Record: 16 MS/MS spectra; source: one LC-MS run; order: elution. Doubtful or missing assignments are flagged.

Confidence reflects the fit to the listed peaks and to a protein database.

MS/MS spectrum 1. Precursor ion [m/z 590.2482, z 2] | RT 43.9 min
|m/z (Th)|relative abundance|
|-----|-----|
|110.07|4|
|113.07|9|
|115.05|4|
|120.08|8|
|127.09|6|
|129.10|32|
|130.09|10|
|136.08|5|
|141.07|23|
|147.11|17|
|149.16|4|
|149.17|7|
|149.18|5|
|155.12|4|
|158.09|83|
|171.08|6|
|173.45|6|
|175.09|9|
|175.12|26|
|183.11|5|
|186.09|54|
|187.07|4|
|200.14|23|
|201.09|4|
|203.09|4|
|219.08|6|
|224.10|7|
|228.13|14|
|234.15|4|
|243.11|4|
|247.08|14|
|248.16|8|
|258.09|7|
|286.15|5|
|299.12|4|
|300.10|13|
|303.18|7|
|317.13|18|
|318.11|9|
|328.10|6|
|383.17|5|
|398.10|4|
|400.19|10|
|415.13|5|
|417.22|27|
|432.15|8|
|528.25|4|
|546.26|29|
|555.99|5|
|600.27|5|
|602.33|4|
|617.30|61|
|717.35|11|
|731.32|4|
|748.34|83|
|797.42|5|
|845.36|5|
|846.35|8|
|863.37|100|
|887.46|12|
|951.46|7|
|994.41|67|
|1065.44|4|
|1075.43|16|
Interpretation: NAMDMAENQR [very high, 99%]
Mass error: +0.9 ppm
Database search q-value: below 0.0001
Identified fragments:
175.12 → y1
303.18 → y2
417.22 → y3
546.26 → y4
617.30 → y5
748.34 → y6
863.37 → y7
994.41 → y8
1065.44 → y9
186.09 → b2
317.13 → b3
432.15 → b4
286.15 → y2-17
400.19 → y3-17
528.25 → y4-18
600.27 → y5-17
731.32 → y6-17
845.36 → y7-18
846.35 → y7-17
299.12 → b3-18
300.10 → b3-17
415.13 → b4-17
158.09 → a2
175.09 → int. AM-28
201.09 → int. AE
203.09 → int. AM
219.08 → int. MD-28
243.11 → int. NQ
247.08 → int. MD
318.11 → int. AMD

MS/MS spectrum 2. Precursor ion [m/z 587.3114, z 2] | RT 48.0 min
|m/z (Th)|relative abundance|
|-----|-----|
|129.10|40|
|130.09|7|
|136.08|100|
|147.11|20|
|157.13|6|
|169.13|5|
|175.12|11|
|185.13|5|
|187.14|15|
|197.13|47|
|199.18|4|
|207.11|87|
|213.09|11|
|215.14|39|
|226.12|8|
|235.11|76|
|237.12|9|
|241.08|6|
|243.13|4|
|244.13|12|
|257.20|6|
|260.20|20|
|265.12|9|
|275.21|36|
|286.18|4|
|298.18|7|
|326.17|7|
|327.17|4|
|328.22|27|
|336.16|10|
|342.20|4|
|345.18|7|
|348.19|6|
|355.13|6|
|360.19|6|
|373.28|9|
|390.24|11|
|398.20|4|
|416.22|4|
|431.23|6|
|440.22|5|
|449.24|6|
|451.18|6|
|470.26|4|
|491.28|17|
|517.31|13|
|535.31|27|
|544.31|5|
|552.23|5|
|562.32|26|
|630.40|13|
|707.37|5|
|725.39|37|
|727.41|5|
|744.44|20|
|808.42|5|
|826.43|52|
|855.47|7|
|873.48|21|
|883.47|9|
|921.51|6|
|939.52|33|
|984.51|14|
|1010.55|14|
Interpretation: YALTYATDKK [very high, 99%]
Mass error: +0.4 ppm
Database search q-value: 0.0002
Identified fragments:
147.11 → y1
275.21 → y2
390.24 → y3
491.28 → y4
562.32 → y5
725.39 → y6
826.43 → y7
939.52 → y8
470.26 → y8^2
1010.55 → y9
235.11 → b2
348.19 → b3
449.24 → b4
129.10 → y1-18
130.09 → y1-17
257.20 → y2-18
544.31 → y5-18
707.37 → y6-18
808.42 → y7-18
921.51 → y8-18
431.23 → b4-18
207.11 → a2
157.13 → int. AL-28
185.13 → int. AL
187.14 → int. LT-28
197.13 → int. LT-18
215.14 → int. LT
237.12 → int. TY-28
244.13 → int. DK
265.12 → int. TY
286.18 → int. ALT
327.17 → int. TDK-18
336.16 → int. TYA
345.18 → int. TDK
416.22 → int. ATDK
451.18 → int. YATD
136.08 → imm Y

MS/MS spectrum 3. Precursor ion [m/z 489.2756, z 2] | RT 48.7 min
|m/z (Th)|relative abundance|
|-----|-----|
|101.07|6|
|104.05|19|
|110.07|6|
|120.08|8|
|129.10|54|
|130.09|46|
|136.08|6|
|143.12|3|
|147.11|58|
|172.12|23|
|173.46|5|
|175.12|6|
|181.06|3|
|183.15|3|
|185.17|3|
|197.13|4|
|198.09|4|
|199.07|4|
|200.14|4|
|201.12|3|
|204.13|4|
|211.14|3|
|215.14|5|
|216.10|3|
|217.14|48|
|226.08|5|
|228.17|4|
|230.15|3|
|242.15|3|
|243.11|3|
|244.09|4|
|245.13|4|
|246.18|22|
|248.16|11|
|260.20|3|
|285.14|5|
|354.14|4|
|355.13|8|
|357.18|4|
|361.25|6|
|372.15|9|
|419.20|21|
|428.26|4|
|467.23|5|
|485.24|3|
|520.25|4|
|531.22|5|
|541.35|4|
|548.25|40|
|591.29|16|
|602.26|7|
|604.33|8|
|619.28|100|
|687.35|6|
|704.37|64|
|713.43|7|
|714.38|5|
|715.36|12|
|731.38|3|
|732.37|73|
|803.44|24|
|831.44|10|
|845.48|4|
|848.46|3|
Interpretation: RFDEAIVK [very high, 99%]
Mass error: +2.5 ppm
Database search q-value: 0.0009
Identified fragments:
147.11 → y1
246.18 → y2
419.20 → b3
548.25 → b4
619.28 → b5
732.37 → b6
831.44 → b7
129.10 → y1-18
130.09 → y1-17
228.17 → y2-18
531.22 → b4-17
602.26 → b5-17
520.25 → a4
591.29 → a5
704.37 → a6
803.44 → a7
120.08 → imm F

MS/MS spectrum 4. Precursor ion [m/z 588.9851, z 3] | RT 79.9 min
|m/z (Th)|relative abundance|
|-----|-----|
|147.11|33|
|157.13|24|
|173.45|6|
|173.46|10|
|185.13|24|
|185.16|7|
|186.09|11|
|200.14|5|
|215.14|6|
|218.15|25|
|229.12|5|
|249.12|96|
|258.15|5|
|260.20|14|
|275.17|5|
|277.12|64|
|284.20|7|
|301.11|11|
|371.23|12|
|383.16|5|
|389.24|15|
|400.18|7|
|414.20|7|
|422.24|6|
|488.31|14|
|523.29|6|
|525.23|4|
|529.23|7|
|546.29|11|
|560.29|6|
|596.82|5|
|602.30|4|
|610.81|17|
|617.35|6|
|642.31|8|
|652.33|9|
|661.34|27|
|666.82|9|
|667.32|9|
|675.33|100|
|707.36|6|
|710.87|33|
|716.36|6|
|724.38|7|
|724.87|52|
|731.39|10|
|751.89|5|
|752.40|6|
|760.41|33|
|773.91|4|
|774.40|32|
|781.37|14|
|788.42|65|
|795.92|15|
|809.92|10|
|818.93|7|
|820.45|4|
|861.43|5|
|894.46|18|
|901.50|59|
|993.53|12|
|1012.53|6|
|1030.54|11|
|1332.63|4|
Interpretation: RNAFAFLRDEEVVAK [very high, 99%]
Mass error: +0.9 ppm
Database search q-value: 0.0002
Identified fragments:
147.11 → y1
218.15 → y2
560.29 → b5
707.36 → b6
820.45 → b7
546.29 → b9^2
610.81 → b10^2
675.33 → b11^2
724.87 → b12^2
774.40 → b13^2
809.92 → b14^2
200.14 → y2-18
795.92 → y14-18^2
602.30 → b10-17^2
1332.63 → b11-17
666.82 → b11-17^2
716.36 → b12-17^2
667.32 → b11-17^2 iso1
Likely also present: FEIGNEVELK, charge 2, m/z 589.31; its peaks: y2 260.20, b2 277.12, y3 389.24, y4 488.31, y5 617.35, y6 731.39, y7 788.42, y8 901.50, y9 1030.54

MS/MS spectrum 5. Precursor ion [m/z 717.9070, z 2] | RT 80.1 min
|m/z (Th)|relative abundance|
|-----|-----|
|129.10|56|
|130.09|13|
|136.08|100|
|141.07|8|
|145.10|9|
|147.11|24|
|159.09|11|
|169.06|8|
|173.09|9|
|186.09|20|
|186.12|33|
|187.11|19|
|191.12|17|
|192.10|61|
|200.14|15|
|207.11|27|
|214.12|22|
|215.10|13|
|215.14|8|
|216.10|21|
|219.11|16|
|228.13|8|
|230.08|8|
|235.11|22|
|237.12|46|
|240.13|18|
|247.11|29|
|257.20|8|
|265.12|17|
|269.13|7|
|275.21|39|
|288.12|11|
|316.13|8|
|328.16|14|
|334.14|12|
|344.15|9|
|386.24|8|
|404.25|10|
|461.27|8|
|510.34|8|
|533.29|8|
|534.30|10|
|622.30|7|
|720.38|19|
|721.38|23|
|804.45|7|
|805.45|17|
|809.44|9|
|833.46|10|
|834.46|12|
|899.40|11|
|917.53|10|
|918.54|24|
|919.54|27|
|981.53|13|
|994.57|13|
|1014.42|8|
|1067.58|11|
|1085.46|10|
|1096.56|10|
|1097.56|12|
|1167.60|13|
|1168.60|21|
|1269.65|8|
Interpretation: NVNINGVDVHILK [high, 90%]
Mass error: +0.3 ppm
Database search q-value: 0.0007
Identified fragments:
147.11 → y1
510.34 → y4
994.57 → y9
214.12 → b2
328.16 → b3
129.10 → y1-18
130.09 → y1-17
186.12 → a2

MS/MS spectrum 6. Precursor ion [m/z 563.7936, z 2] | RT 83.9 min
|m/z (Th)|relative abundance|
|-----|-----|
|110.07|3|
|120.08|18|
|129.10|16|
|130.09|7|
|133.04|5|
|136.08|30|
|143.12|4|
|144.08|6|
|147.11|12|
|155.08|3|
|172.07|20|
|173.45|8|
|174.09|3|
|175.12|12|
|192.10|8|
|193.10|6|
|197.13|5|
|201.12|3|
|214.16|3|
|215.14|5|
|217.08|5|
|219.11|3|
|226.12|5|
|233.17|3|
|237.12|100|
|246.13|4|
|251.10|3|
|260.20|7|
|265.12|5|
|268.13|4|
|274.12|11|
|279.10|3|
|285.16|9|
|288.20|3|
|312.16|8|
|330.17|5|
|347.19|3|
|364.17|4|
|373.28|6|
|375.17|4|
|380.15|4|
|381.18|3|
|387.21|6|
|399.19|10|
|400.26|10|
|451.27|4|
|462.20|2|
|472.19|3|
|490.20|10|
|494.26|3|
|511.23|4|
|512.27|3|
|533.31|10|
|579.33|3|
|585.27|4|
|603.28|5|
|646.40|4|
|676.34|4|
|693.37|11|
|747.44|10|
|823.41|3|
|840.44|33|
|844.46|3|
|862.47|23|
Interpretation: TYDTLC[Carbamidomethyl]LLK [very high, 99%]
Mass error: -1.2 ppm
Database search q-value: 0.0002
Identified fragments:
147.11 → y1
260.20 → y2
373.28 → y3
533.31 → y4
646.40 → y5
747.44 → y6
862.47 → y7
265.12 → b2
380.15 → b3
129.10 → y1-18
130.09 → y1-17
844.46 → y7-18
237.12 → a2
197.13 → int. TL-18
215.14 → int. TL
217.08 → int. DT
246.13 → int. LC[Carbamidomethyl]-28
251.10 → int. YD-28
274.12 → int. LC[Carbamidomethyl]
279.10 → int. YD
312.16 → int. DTL-18
330.17 → int. DTL
375.17 → int. TLC[Carbamidomethyl]
387.21 → int. LC[Carbamidomethyl]L
490.20 → int. DTLC[Carbamidomethyl]
133.04 → imm C(cam)
136.08 → imm Y

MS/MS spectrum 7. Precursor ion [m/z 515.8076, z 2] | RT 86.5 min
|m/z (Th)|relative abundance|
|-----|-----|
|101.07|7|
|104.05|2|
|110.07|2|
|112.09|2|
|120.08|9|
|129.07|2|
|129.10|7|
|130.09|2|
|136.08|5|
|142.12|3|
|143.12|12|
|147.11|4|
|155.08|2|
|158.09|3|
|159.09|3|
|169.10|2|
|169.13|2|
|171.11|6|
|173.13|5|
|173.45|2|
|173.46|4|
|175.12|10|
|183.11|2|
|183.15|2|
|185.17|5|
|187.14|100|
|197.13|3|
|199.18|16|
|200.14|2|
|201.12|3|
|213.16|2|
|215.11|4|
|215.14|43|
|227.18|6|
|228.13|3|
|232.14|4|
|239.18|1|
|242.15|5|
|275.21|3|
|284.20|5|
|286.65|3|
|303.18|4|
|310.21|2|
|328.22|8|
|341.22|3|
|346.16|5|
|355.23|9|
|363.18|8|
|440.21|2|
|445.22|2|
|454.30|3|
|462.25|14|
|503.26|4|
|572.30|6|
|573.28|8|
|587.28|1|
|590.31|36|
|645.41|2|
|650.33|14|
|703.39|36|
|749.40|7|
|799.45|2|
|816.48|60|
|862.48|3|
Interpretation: TILIQVMGR [very high, 99%]
Mass error: +0.2 ppm
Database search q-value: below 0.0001
Identified fragments:
175.12 → y1
232.14 → y2
363.18 → y3
462.25 → y4
590.31 → y5
703.39 → y6
816.48 → y7
215.14 → b2
328.22 → b3
158.09 → y1-17
215.11 → y2-17
346.16 → y3-17
445.22 → y4-17
573.28 → y5-17
799.45 → y7-17
197.13 → b2-18
310.21 → b3-18
187.14 → a2
199.18 → int. IL-28
200.14 → int. QV-28
227.18 → int. IL
228.13 → int. QV
242.15 → int. IQ
341.22 → int. IQV
355.23 → int. LIQ
454.30 → int. LIQV
101.07 → imm Q
104.05 → imm M
112.09 → imm R-17

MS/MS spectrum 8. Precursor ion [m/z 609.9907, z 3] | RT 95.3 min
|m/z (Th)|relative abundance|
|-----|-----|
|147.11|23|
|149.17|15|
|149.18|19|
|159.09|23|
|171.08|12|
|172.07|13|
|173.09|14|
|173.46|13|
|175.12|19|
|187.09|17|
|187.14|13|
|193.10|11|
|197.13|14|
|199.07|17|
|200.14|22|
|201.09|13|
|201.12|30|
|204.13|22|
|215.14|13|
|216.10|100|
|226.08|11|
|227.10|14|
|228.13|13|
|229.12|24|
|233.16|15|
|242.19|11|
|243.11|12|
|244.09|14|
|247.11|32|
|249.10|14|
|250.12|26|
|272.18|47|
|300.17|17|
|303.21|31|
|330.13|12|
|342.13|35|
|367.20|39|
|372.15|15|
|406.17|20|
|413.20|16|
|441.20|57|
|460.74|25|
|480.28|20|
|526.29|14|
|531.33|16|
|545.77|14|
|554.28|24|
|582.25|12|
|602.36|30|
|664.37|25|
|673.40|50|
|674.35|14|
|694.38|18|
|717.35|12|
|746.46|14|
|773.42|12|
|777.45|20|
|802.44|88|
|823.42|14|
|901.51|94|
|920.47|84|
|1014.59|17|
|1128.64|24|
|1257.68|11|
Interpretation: TNINGAENIVEAAIDRK [very high, 99%]
Mass error: +0.9 ppm
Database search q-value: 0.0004
Identified fragments:
147.11 → y1
303.21 → y2
531.33 → y4
602.36 → y5
673.40 → y6
802.44 → y7
901.51 → y8
1014.59 → y9
1128.64 → y10
1257.68 → y11
216.10 → b2
199.07 → b2-17
243.11 → int. NGA
372.15 → int. NGAE
Likely also present: IWPEDVIYGK, charge 2, m/z 610.32; its peaks: y2 204.13, b2 300.17, y3 367.20, y4 480.28, y6 694.38, y7 823.42, y8 920.47

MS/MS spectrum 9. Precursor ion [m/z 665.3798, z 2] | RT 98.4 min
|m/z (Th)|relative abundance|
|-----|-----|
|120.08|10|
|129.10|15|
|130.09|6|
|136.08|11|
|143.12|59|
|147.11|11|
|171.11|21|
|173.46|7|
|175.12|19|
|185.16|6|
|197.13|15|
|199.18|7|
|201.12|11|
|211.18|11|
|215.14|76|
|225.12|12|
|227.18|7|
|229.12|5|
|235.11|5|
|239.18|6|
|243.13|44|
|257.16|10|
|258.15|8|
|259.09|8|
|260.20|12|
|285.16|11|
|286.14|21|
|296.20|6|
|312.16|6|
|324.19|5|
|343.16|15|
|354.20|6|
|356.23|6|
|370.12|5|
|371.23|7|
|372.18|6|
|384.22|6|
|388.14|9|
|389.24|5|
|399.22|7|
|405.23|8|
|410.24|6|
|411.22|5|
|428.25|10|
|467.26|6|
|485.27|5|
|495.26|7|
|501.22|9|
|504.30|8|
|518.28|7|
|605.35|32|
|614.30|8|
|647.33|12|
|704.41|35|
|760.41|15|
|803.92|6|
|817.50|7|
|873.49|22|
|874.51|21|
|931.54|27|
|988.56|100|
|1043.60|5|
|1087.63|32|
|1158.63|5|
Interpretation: ELVGGGLVTVMVR [very high, 99%]
Mass error: -2.7 ppm
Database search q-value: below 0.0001
Identified fragments:
175.12 → y1
405.23 → y3
504.30 → y4
605.35 → y5
704.41 → y6
817.50 → y7
931.54 → y9
988.56 → y10
1087.63 → y11
243.13 → b2
399.22 → b4
257.16 → y2-17
225.12 → b2-18
324.19 → b3-18
495.26 → b6-18
215.14 → a2
371.23 → a4
201.12 → int. VT
285.16 → int. GGGL
Likely also present: GIDGILIEEEIK, charge 2, m/z 664.87; its peaks: y1 147.11, b2 171.11, y2 260.20, b3 286.14, b4 343.16, y3 389.24, y4 518.28, y5 647.33, y6 760.41, y7 873.49, y9 1043.60, y10 1158.63

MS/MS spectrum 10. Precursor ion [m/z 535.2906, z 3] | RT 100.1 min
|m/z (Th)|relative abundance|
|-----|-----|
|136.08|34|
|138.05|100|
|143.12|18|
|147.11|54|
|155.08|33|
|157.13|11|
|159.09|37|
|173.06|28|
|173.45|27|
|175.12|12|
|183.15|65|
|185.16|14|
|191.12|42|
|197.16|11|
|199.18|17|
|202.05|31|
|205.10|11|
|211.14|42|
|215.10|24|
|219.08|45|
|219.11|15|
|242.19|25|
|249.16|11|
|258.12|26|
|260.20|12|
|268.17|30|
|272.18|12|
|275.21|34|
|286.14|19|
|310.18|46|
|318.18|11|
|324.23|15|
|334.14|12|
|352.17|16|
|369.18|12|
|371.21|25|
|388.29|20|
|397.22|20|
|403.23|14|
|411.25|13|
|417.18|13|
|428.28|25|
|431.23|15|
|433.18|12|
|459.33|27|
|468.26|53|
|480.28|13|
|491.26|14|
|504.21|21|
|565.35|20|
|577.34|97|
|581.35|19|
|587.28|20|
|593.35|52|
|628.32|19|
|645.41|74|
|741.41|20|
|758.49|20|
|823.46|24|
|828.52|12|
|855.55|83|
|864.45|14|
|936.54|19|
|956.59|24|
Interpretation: KFFGLFGTEPGIYK [high, 90%]
Mass error: +3.3 ppm
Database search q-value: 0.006
Identified fragments:
147.11 → y1
310.18 → y2
480.28 → y4
577.34 → y5
864.45 → y8
593.35 → b5
565.35 → a5
136.08 → imm Y
Likely also present: AMVDAFNPIWALKK, charge 3, m/z 535.29; its peaks: y2 275.21, y3 388.29, b4 417.18, y4 459.33, y5 645.41, y6 758.49, y7 855.55

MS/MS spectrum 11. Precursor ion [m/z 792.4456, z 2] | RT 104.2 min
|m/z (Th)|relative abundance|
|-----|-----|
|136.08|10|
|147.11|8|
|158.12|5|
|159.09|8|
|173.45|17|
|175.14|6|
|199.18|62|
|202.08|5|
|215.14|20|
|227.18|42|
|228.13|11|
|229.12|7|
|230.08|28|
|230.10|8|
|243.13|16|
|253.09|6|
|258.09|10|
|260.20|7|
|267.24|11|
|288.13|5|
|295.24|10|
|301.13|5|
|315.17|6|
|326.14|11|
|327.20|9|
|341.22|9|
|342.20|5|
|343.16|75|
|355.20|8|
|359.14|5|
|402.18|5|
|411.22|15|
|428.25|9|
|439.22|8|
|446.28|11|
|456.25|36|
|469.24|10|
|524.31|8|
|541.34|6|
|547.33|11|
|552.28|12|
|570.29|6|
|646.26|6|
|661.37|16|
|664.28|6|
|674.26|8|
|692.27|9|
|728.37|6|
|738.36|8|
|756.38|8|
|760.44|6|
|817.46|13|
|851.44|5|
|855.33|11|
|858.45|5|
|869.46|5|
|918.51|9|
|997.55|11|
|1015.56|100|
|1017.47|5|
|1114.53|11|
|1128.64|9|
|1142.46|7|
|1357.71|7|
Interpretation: ILNDLPTGVNTWLK [low, 50%] or LLNDLPTGVNTWLK [low, 50%]
Mass alone cannot separate the I and L versions.
Identified fragments, taking the likeliest candidate:
147.11 → y1
260.20 → y2
446.28 → y3
547.33 → y4
661.37 → y5
760.44 → y6
817.46 → y7
918.51 → y8
1015.56 → y9
1128.64 → y10
1357.71 → y12
227.18 → b2
341.22 → b3
456.25 → b4
997.55 → y9-18
439.22 → b4-17
199.18 → a2
428.25 → a4
202.08 → int. ND-28
228.13 → int. LN
229.12 → int. DL
230.08 → int. ND
288.13 → int. TW
315.17 → int. VNT
343.16 → int. LND
355.20 → int. PTGV
402.18 → int. NTW
469.24 → int. PTGVN
570.29 → int. PTGVNT
159.09 → imm W

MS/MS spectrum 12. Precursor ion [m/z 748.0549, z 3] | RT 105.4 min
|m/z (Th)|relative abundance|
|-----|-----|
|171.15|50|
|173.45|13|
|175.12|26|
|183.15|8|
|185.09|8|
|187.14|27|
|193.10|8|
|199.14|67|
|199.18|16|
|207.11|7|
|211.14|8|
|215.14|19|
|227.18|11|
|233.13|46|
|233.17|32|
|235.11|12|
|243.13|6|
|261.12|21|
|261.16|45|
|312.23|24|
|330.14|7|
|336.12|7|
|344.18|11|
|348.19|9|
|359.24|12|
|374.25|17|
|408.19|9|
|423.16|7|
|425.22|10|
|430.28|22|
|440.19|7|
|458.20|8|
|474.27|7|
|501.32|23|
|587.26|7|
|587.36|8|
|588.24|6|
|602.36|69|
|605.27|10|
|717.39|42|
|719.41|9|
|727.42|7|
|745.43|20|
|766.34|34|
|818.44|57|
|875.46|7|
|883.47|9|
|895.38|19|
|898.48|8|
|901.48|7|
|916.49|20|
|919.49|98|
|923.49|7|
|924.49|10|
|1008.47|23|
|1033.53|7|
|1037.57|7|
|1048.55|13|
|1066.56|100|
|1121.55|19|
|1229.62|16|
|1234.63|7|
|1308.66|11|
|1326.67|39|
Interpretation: VVIFGAGTGNPYFTTDTAAALR [very high, 99%]
Mass error: -0.0 ppm
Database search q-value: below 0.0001
Identified fragments:
175.12 → y1
359.24 → y3
430.28 → y4
501.32 → y5
602.36 → y6
717.39 → y7
818.44 → y8
919.49 → y9
1066.56 → y10
1229.62 → y11
1326.67 → y12
199.14 → b2
312.23 → b3
587.36 → b6
745.43 → b8
916.49 → b10
901.48 → y9-18
1048.55 → y10-18
1308.66 → y12-18
727.42 → b8-18
898.48 → b10-18
171.15 → a2
233.13 → int. PY-28
233.17 → int. IF-28
261.12 → int. PY
261.16 → int. IF
330.14 → int. GTGN
408.19 → int. PYF

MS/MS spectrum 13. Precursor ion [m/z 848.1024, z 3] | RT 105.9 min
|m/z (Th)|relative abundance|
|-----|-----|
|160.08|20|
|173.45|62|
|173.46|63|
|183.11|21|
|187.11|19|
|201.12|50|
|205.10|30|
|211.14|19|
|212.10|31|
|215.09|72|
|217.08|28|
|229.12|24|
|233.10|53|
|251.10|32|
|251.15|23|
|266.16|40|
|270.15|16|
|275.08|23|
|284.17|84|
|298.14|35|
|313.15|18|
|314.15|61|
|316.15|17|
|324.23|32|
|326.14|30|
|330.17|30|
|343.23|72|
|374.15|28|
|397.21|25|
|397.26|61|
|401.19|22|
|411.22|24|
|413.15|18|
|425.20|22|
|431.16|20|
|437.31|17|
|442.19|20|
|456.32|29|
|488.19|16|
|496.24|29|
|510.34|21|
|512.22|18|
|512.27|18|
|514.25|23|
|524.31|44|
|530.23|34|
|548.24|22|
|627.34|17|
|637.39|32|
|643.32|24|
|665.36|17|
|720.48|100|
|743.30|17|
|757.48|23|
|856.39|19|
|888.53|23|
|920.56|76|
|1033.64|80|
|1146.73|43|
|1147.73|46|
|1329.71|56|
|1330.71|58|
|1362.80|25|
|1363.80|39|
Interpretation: EVDVAINC[Carbamidomethyl]VNVPNTEMSTILPVK [high, 90%]
Mass error: +1.4 ppm
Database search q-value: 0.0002
Identified fragments:
343.23 → y3
456.32 → y4
757.48 → y7
888.53 → y8
1329.71 → y12
665.36 → y12^2
229.12 → b2
514.25 → b5
627.34 → b6
326.14 → b3-18
425.20 → b4-18
496.24 → b5-18
201.12 → a2
316.15 → a3
1330.71 → y12 iso1
Likely also present: MTVSEIIAEPLIIHK, charge 2, m/z 847.48; its peaks: b2 233.10, y2 284.17, y3 397.26, y4 510.34, b5 548.24, y6 720.48, y8 920.56, y9 1033.64, y10 1146.73, y12 1362.80

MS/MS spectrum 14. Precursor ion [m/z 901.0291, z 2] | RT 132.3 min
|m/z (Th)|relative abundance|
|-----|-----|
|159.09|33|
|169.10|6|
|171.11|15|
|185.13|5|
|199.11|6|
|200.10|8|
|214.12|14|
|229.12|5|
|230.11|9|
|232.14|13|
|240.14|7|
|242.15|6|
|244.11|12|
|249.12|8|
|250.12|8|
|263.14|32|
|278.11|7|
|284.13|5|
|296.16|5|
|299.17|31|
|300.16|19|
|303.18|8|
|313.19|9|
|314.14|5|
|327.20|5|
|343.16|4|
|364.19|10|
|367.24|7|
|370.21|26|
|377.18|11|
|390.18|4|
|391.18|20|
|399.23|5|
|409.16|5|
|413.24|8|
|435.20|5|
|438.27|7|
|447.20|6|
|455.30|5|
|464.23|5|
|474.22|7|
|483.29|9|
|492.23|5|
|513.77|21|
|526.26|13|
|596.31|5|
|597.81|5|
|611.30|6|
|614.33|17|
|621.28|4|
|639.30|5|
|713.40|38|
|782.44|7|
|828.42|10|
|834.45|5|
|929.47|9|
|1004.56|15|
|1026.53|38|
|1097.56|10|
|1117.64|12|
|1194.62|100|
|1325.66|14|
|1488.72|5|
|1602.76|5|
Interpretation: ISGVSPADIQAILIYLK [low, 60%] or other [low, 40%]
Identified fragments:
240.14 → b3-18
Likely also present: TQLNDIIGLVVFADAGR, charge 2, m/z 901.50; its peaks: b2 230.11, y2 232.14, y3 303.18, y8 834.45, y10 1004.56, y11 1117.64

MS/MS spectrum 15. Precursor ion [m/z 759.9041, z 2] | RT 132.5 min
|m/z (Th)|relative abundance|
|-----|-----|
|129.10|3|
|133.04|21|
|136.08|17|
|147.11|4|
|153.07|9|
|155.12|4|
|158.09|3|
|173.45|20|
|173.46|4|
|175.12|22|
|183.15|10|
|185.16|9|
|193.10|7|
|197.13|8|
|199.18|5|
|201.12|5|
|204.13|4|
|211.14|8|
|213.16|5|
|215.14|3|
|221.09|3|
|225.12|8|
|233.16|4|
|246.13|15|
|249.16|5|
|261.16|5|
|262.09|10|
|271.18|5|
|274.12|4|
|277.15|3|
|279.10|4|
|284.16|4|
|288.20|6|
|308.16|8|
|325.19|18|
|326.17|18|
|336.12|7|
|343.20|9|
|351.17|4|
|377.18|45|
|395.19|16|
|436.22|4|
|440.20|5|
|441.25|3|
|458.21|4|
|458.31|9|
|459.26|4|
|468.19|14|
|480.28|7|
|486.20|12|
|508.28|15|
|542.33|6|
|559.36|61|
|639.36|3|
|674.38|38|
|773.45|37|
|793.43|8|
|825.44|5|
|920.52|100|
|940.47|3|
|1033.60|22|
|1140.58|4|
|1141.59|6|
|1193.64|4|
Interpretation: [Gln->pyro-Glu]-QLTC[Carbamidomethyl]IFVDTGLLR [very high, 99%]
Mass error: +1.6 ppm
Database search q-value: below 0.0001
Identified fragments:
175.12 → y1
288.20 → y2
458.31 → y4
559.36 → y5
674.38 → y6
773.45 → y7
920.52 → y8
1033.60 → y9
1193.64 → y10
225.12 → b2
326.17 → b3
486.20 → b4
158.09 → y1-17
271.18 → y2-17
542.33 → y5-17
308.16 → b3-18
468.19 → b4-18
197.13 → a2
458.21 → a4
215.14 → int. LT
233.16 → int. IF-28
246.13 → int. C[Carbamidomethyl]I-28
261.16 → int. IF
262.09 → int. TC[Carbamidomethyl]
274.12 → int. C[Carbamidomethyl]I
133.04 → imm C(cam)

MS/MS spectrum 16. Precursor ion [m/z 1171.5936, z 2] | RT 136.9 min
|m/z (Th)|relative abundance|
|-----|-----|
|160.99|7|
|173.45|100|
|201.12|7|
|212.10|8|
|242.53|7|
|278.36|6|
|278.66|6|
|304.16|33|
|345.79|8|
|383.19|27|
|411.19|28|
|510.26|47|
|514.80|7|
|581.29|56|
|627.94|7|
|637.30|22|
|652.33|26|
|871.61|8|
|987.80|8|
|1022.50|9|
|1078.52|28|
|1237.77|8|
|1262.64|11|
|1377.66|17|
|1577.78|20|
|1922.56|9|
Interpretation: [Gln->pyro-Glu]-QADIVAALTVDALGGIVDAFDER [high, 90%]
Mass error: -3.2 ppm
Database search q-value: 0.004
Identified fragments:
304.16 → y2
637.30 → y5
1078.52 → y10
1262.64 → y12
1377.66 → y13
1577.78 → y15
411.19 → b4
510.26 → b5
581.29 → b6
652.33 → b7
383.19 → a4
201.12 → int. TV

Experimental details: Organism of origin: Fusobacterium nucleatum subsp. nucleatum ATCC 23726. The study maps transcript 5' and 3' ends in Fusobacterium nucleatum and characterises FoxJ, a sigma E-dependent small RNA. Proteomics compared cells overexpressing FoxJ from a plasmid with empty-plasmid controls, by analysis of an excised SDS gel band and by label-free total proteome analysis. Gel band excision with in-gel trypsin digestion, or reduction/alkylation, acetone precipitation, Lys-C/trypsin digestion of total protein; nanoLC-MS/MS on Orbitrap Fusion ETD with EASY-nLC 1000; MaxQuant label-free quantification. The sample: strain: ATCC 23726; material: cells; genome: NZ_CP028109.1. Protein cleavage by trypsin. The measurements used Orbitrap Fusion as the mass spectrometer and HCD for fragmentation.